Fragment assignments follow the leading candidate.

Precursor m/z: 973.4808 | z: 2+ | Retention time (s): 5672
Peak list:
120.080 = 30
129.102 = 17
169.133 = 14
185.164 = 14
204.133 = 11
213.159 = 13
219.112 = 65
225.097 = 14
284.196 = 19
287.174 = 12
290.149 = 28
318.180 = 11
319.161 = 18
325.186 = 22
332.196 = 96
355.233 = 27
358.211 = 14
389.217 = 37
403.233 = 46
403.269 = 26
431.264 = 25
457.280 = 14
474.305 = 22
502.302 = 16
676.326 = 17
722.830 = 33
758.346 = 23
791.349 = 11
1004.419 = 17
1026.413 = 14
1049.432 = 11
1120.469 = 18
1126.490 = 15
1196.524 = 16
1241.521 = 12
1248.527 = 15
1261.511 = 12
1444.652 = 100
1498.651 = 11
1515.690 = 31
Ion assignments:
204.133  y2
319.161  y3
676.326  y7
791.349  y8
1049.432  y10
1120.469  y11
1248.527  y12
1444.652  y14
722.830  y14²⁺
1515.690  y15
758.346  y15²⁺
219.112  b2
332.196  b3
431.264  b4
502.302  b5
129.102  y1-H2O
1498.651  y15-NH3
403.269  a4
474.305  a5
185.164  LV-CO internal
213.159  LV internal
284.196  ALV internal
325.186  PVQ internal
355.233  ALVA internal
120.080  imm. F
Candidates:
* FALVAPVQAEEDSGNVN[Deamidated]GK (probable)
* FALVAPVQAEEDSGN[Deamidated]VNGK (outside chance)
Modified residues: deamidation on N17
Bond coverage: 11 of 18

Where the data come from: Source organism: Homo sapiens. Experimental condition: method: strong cation exchange fractionation; extract: strong cation exchange peptide fraction; fraction: SCX fraction 4. For digestion, trypsin was used. Dissociation method: HCD.